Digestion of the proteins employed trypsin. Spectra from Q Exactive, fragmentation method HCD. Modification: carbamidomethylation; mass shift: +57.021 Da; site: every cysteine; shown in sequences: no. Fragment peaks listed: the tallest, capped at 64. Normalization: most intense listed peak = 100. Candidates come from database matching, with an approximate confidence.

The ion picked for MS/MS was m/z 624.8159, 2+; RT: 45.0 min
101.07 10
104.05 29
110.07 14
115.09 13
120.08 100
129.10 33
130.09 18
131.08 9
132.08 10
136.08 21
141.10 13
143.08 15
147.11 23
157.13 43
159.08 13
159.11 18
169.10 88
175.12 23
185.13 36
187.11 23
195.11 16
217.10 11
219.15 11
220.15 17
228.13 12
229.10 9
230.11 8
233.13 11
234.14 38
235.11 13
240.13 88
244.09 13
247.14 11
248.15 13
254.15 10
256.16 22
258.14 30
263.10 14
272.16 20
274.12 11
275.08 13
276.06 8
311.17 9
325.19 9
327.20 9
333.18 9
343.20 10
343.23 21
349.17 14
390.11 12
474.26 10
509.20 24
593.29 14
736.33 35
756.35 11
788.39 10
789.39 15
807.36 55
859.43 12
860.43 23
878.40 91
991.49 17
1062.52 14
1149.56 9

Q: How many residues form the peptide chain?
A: Residue count: 12.

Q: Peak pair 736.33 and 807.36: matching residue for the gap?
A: Measured gap 71.03 versus residue mass 71.04: a match to alanine (A).

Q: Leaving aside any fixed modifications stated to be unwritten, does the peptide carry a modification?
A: The answer is no.

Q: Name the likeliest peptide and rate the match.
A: VSAIAALNCDSK - 99%

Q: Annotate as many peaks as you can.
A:
| m/z | ion |
|---|---|
| 147.11 | y1 |
| 234.14 | y2 |
| 349.17 | y3 |
| 509.20 | y4 |
| 736.33 | y6 |
| 807.36 | y7 |
| 878.40 | y8 |
| 991.49 | y9 |
| 1062.52 | y10 |
| 1149.56 | y11 |
| 187.11 | b2 |
| 258.14 | b3 |
| 129.10 | y1-H2O |
| 130.09 | y1-NH3 |
| 169.10 | b2-H2O |
| 240.13 | b3-H2O |
| 159.11 | a2 |
| 115.09 | int AA-CO |
| 131.08 | int SA-CO |
| 143.08 | int AA |
| 157.13 | int AI-CO |
| 159.08 | int SA |
| 185.13 | int AI |
| 228.13 | int LN |
| 254.15 | int SAI-H2O |
| 256.16 | int AIA |
| 272.16 | int SAI |
| 275.08 | int NC |
| 276.06 | int CD |
| 327.20 | int AIAA |
| 343.20 | int SAIA |
| 390.11 | int NCD |

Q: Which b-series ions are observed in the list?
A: b2 and b3.

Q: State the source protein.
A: Citrate synthase (bma-cts-1, A0A0H5S3C9), residues 223 to 234.